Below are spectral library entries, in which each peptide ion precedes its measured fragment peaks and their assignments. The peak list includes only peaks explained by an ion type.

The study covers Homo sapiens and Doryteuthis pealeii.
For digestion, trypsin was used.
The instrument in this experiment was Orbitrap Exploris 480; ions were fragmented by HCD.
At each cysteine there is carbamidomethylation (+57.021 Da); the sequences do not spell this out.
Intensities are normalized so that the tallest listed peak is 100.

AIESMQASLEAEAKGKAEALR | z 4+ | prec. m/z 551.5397
157.133=100 "a2"
158.092=10 "y1-NH3"
175.118=48 "y1"
185.128=27 "b2"
287.134=9 "QAS internal"
347.137=7 "SMQ internal"
358.205=8 "y10^3"
472.287=8 "y9^2"
559.317=14 "y5"
572.323=23 "y11^2"
636.848=21 "y12^2"
693.391=13 "y13^2"
728.393=15 "y14-NH3^2"
736.905=32 "y14^2"
744.433=30 "y7"
772.424=34 "y15^2"
772.924=36 "y15^2 M+1"
827.942=18 "y16-NH3^2"
836.451=12 "y16^2"
872.529=11 "y8"
943.563=16 "y9"
1143.651=8 "y11"
Confidence in the match: almost certain, 99%

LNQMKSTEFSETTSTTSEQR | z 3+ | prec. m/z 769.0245
171.076=13 "ST-H2O internal"
175.108=8 "TT-CO internal"
175.119=30 "y1"
185.092=26 "TT-H2O internal"
189.087=14 "ST internal"
199.071=7 "SE-H2O internal"
200.139=33 "a2"
203.102=10 "TT internal"
211.107=17 "b2-NH3"
217.082=16 "SE internal"
228.134=22 "b2"
300.118=10 "STE-H2O internal"
303.177=32 "y2"
318.128=7 "STE internal"
356.192=26 "b3"
432.219=10 "y3"
487.232=12 "b4"
519.251=33 "y4"
620.299=52 "y5"
721.346=61 "y6"
740.338=7 "b13-H2O^2"
790.367=9 "y7-H2O"
791.359=9 "y7-NH3"
808.378=100 "y7"
891.415=8 "y8-H2O"
909.425=75 "y8"
914.440=7 "b8-H2O"
932.450=24 "b8"
1010.472=49 "y9"
1079.520=13 "b9"
1121.501=7 "y10-H2O"
1139.515=15 "y10"
1148.536=7 "b10-H2O"
1166.552=7 "b10"
1226.540=12 "y11"
1295.588=9 "b11"
Confidence in the match: almost certain, 99%

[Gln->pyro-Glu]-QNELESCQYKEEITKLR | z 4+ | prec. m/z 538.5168
175.119=46 "y1"
197.128=11 "IT-H2O internal"
200.139=7 "y3-NH3^2"
209.055=7 "b2-NH3"
215.139=17 "IT internal"
226.082=19 "b2"
243.133=9 "EL internal"
248.069=10 "SC internal"
259.176=14 "y4^2"
288.202=35 "y2"
289.096=10 "CQ internal"
292.164=11 "YK internal"
315.718=12 "y5^2"
337.113=8 "b3-H2O"
338.097=12 "b3-NH3"
355.122=17 "b3"
376.128=8 "SCQ internal"
416.297=43 "y3"
508.808=24 "y8^2"
517.345=100 "y4"
518.936=9 "y12^3"
519.270=15 "y12^3 M+1"
534.017=10 "precursor-H2O^4"
590.339=32 "y9^2"
630.429=25 "y5"
645.363=17 "y10-H2O^2"
645.858=29 "y10-NH3^2"
654.370=9 "y10^2"
734.385=17 "y11^2"
759.470=27 "y6"
769.392=8 "y12-NH3^2"
777.902=22 "y12^2"
778.398=26 "y12^2 M+1"
842.421=10 "y13^2"
870.502=9 "y7-H2O"
888.512=44 "y7"
1016.608=14 "y8"
1179.664=9 "y9"
Confidence in the match: almost certain, 99%